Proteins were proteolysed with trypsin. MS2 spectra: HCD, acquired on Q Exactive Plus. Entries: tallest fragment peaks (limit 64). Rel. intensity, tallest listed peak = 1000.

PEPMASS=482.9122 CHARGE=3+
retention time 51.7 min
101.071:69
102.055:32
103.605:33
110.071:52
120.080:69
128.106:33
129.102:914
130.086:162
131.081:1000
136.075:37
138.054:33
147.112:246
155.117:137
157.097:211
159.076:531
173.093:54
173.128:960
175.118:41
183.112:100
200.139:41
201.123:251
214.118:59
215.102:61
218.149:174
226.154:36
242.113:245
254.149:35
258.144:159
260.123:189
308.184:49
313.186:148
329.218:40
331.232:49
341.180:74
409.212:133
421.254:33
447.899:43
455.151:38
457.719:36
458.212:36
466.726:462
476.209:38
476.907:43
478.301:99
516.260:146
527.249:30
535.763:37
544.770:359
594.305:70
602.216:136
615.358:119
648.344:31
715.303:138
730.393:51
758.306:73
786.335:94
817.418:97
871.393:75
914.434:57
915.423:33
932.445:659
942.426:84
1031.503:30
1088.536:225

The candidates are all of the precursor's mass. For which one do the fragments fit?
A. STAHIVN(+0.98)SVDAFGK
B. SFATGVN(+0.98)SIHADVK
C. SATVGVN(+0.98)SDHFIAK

The peptide is SATVGVN(+0.98)SDHFIAK (C). A count of matched b and y ions gives 3 for A, 1 for B and 17 for C.

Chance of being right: 0.99
Peak annotations: 131.08 a2 | 129.10 y1-H2O | 932.45 y8 | 159.08 b2 | 466.73 y8 2+ | 544.77 y10 2+ | 201.12 y2-NH3 | 147.11 y1 | 242.11 b3-H2O | 1088.54 y10 | 157.10 internal-VG | 260.12 b3 | 218.15 y2 | 130.09 y1-NH3 | 258.14 internal-TVG | 516.26 y9 2+ | 409.21 y7 2+ | 615.36 y5 | 478.30 y4 | 817.42 y7 | 341.18 b4-H2O | 594.31 y11 2+ | 120.08 Imm-F | 215.10 internal-VN(+0.98) | 914.43 y8-H2O | 173.09 internal-AT | 110.07 Imm-H | 308.18 y5 2+ | 331.23 y3 | 476.91 parent-H2O 3+ | 200.14 y2-H2O | 455.15 internal-N(+0.98)SDH | 476.21 b10-H2O 2+ | 535.76 y10-H2O 2+ | 458.21 y8-NH3 2+ | 457.72 y8-H2O 2+ | 915.42 y8-NH3 | 1031.50 y9